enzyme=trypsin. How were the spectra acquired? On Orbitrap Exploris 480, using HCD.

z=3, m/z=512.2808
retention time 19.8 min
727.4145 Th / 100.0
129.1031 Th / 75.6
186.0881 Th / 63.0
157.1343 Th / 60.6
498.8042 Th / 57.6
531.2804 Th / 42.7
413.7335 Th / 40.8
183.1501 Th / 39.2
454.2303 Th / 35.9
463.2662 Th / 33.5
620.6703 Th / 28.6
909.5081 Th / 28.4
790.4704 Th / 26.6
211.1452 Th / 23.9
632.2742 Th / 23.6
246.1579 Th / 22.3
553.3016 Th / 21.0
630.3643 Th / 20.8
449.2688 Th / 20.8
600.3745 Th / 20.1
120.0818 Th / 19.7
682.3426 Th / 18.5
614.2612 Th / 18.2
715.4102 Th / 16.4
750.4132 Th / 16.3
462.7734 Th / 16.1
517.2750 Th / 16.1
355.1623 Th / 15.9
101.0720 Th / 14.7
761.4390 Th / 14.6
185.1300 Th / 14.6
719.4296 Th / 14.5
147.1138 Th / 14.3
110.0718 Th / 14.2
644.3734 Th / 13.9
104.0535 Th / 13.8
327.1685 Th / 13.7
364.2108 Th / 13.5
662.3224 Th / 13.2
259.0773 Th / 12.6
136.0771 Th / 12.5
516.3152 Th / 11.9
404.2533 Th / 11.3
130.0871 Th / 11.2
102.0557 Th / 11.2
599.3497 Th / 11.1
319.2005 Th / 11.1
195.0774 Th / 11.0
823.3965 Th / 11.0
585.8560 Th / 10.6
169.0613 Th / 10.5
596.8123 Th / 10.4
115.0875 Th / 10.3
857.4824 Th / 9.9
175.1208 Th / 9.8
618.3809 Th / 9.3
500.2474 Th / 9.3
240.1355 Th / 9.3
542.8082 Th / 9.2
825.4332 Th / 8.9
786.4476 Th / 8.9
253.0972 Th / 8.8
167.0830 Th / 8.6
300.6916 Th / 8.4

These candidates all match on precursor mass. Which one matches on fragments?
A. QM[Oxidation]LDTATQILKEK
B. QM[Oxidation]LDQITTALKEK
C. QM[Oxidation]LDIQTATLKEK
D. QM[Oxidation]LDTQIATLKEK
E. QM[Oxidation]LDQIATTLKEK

E
The b and y ion matches total 4 for A, 6 for B, 6 for C, 5 for D and 8 for E.

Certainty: very strong
Ions assigned: 101.0720: a1, 102.0557: immonium E, 104.0535: immonium M, 129.1031: y1-H2O, 130.0871: y1-NH3, 147.1138: y1, 259.0773: b2-NH3, 300.6916: y5-H2O^2+, 404.2533: y3, 516.3152: y9^2+, 600.3745: y5-H2O, 614.2612: b5-H2O, 618.3809: y5, 630.3643: y11^2+, 632.2742: b5, 719.4296: y6, 790.4704: y7